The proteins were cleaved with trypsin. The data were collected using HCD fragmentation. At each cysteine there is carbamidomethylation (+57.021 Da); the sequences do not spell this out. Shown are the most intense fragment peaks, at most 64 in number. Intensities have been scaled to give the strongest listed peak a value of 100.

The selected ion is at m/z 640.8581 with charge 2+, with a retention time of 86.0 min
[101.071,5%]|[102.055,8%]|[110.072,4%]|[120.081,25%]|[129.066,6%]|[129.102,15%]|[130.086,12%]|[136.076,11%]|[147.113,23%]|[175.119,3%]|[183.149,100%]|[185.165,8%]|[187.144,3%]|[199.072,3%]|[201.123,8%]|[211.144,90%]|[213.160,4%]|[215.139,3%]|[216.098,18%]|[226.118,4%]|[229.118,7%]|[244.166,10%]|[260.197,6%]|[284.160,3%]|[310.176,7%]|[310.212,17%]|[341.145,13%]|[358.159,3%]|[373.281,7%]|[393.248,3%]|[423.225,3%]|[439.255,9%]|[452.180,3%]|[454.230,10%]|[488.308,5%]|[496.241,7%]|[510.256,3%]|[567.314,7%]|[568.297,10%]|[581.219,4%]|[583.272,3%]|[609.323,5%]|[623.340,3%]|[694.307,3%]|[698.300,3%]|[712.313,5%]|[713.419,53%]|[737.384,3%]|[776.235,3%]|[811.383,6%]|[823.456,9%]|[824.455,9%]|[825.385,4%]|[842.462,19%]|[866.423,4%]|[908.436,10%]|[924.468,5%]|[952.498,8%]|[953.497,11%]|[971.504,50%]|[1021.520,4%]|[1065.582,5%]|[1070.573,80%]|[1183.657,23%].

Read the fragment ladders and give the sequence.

Precursor neutral mass is 1279.702 Da (m/z 640.8581, charge state 2+).

y series read C-terminus first; origin at water plus a proton (19.018):
y1 147.113: +128.095 = K
y2 260.197: +113.084 = L/I
y3 373.281: +113.084 = L/I
y4 488.308: +115.027 = tentatively D
y6 713.419: +225.111 = a gap that could be P + Q
y7 842.462: +129.043 = E
y8 971.504: +129.042 = E
y9 1070.573: +99.069 = V
y10 1183.657: +113.084 = L/I
How far from the last y ion to MH+? 97.05 = P

Starting from a proton (1.007), the b series reads from the N-terminus:
b2 211.144: +210.137 = a gap that could be L/I + P
b3 310.212: +99.068 = V
b4 439.255: +129.043 = E
b5 568.297: +129.042 = E
b(n) 908.436: +340.139 = a gap, not read here
b(n) 1021.520: +113.084 = L/I
MH+ less water exceeds the last b ion by 241.18, corresponding to a gap that could be K + L/I

From these steps alone: PLVEE[225.111][115.027]LLK. Leu and Ile weigh the same, so both are written L.

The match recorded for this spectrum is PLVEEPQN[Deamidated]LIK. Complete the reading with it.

225.111 = PQ (calculated 225.111)
115.027 = N[Deamidated] (calculated 115.027)
Calculated mass 1279.702 Da; observed 1279.702 Da.

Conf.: secure, 98%
Identified fragments:
immonium Q 101.071
immonium E 102.055
y1-18 129.102
y1-17 130.086
y1 147.113
a2 183.149
int(LV-28) 185.165
int(VE-28) 201.123
b2 211.144
int(LV) 213.160
int(PQ) 226.118
int(VE) 229.118
y2 260.197
b3 310.212
int(PQN[Deamidated]) 341.145
int(VEE) 358.159
y3 373.281
b4 439.255
int(PQN[Deamidated]L) 454.230
y4 488.308
int(PQN[Deamidated]LI) 567.314
b5 568.297
y6 713.419
y7-18 824.455
y7 842.462
b8 908.436
y8-18 953.497
y8 971.504
b9 1021.520
y9 1070.573
y10 1183.657